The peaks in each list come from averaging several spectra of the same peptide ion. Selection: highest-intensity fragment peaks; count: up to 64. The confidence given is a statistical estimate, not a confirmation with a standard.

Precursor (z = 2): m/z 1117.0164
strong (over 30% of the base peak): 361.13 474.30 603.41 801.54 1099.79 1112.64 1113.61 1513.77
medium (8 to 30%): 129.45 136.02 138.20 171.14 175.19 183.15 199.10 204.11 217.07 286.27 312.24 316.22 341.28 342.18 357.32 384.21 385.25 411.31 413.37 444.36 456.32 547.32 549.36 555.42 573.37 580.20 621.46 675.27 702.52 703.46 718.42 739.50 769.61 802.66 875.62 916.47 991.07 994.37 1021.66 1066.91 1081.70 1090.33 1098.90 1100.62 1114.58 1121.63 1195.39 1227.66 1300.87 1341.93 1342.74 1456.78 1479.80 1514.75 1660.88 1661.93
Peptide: SEVEGAFGDNDPVDVVEIGER (prob. 99%)
PTMs: none
Formula: C94H145N25O38
Calculated monoisotopic mass: 2232.0182 Da
Share of listed intensity explained: 55%
Peak assignments: {"175.19": "y1", "199.10": "b2-18", "217.07": "b2", "286.27": "y2-18", "316.22": "b3", "361.13": "y3", "456.32": "y4-18", "474.30": "y4", "555.42": "b6-18", "573.37": "b6", "603.41": "y5", "702.52": "y6", "703.46": "y6 isotope", "801.54": "y7", "802.66": "y7 isotope", "916.47": "y8", "1112.64": "y10", "1113.61": "y10 isotope", "1121.63": "b11", "1227.66": "y11", "1456.78": "y13", "1513.77": "y14", "1514.75": "y14 isotope", "1660.88": "y15", "1661.93": "y15 isotope"}

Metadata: Sample organism: Zea mays. For these spectra the fragmentation method was HCD. Fragment m/z values are accurate only to about 0.5.